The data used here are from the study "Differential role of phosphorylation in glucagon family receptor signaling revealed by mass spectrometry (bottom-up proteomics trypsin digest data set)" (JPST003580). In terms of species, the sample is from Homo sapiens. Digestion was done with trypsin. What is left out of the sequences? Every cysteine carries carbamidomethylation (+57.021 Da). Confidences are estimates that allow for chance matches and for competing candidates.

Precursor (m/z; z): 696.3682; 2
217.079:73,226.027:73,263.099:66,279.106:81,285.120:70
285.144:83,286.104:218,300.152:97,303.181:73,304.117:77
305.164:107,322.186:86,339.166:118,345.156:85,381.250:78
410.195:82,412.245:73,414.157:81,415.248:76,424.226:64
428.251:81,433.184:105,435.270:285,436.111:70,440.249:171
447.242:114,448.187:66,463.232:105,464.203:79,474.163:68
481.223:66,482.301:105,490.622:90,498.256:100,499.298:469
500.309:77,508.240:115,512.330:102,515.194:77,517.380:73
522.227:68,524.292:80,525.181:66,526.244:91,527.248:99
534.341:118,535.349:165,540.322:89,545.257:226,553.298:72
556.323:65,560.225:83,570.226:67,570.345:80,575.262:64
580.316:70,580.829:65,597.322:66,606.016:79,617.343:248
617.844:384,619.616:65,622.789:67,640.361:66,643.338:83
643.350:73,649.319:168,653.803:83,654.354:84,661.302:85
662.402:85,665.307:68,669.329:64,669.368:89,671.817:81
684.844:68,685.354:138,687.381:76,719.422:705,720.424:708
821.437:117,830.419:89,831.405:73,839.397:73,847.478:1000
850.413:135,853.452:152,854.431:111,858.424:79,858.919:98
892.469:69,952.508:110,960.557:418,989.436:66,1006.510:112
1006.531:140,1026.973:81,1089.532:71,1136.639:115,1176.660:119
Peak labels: y2 +FR 322.186, y3 +L 435.270, y4 +V 534.341, y5 +Q 662.402, y6 +G 719.422, y7 +Q 847.478, y8 +L 960.557, b2 +TD 217.079, b3 +S 304.117, b5 +QL 545.257, y2-NH3 305.164, b3-H2O 286.104, b4-H2O 414.157, b5-H2O 527.248
Sequences that fit:
- TDSQLQGQVLFR	0.99
PTMs: none
Chemical formula: C60H98N18O20
Precursor error: +1.0 ppm
Backbone bonds with an ion: 9 of 11
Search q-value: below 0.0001
Source protein: Midasin (MDN1, Q9NU22)
Position in protein: 3130-3141
Protein's organism: Homo sapiens
Residues the ladder does not order: T1-D2, F11-R12